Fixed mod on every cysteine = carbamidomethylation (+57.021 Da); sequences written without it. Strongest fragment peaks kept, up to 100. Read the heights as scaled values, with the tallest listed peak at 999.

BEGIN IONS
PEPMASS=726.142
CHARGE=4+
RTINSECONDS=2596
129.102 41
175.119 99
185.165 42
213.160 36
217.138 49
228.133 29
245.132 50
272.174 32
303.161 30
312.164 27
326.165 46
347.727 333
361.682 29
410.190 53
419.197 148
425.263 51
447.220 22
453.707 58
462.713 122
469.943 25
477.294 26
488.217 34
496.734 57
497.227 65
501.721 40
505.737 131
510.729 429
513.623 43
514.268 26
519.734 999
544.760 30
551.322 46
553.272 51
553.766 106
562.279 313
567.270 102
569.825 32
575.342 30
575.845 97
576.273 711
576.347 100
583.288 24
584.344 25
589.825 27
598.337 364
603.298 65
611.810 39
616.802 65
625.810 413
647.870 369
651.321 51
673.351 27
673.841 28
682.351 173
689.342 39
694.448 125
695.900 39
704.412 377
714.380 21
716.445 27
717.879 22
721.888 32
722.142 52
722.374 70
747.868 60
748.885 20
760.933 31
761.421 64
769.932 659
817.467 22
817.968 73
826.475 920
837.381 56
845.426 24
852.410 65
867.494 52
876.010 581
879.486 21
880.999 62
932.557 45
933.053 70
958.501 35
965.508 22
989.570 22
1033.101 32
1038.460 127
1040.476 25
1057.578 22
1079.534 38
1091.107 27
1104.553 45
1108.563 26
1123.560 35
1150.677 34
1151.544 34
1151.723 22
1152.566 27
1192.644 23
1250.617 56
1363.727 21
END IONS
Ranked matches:
1. ELRDHADSNIVIMLVGNKSDLRHLR | 0.99
Modifications: none
Share of listed intensity explained: 80%
Annotated peaks:
175.119: y1
425.263: y3
694.448: y5
347.727: y5²⁺
569.825: y9²⁺
598.337: y10²⁺
647.870: y11²⁺
704.412: y12²⁺
469.943: y12³⁺
769.932: y13²⁺
513.623: y13³⁺
826.475: y14²⁺
551.322: y14³⁺
876.010: y15²⁺
584.344: y15³⁺
932.557: y16²⁺
989.570: y17²⁺
651.321: b5
326.165: b5²⁺
361.682: b6²⁺
837.381: b7
419.197: b7²⁺
462.713: b8²⁺
1038.460: b9
519.734: b9²⁺
1151.544: b10
576.273: b10²⁺
1250.617: b11
625.810: b11²⁺
682.351: b12²⁺
747.868: b13²⁺
1104.553: b20²⁺
879.486: y7-NH3
589.825: y10-NH3²⁺
695.900: y12-NH3²⁺
760.933: y13-H2O²⁺
761.421: y13-NH3²⁺
817.467: y14-H2O²⁺
817.968: y14-NH3²⁺
867.494: y15-NH3²⁺
410.190: b7-H2O²⁺
453.707: b8-H2O²⁺
510.729: b9-H2O²⁺
567.270: b10-H2O²⁺
616.802: b11-H2O²⁺
673.351: b12-H2O²⁺
673.841: b12-NH3²⁺
721.888: precursor-NH3⁴⁺
185.165: internal-IV-CO
213.160: internal-IV
217.138: internal-IM-CO
228.133: internal-NI
245.132: internal-IM
722.142: precursor-NH3⁴⁺ isotope
933.053: y16²⁺ isotope

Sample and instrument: Sample source (organism): Homo sapiens. Proteins were subjected to digestion with trypsin. For these spectra the fragmentation method was HCD.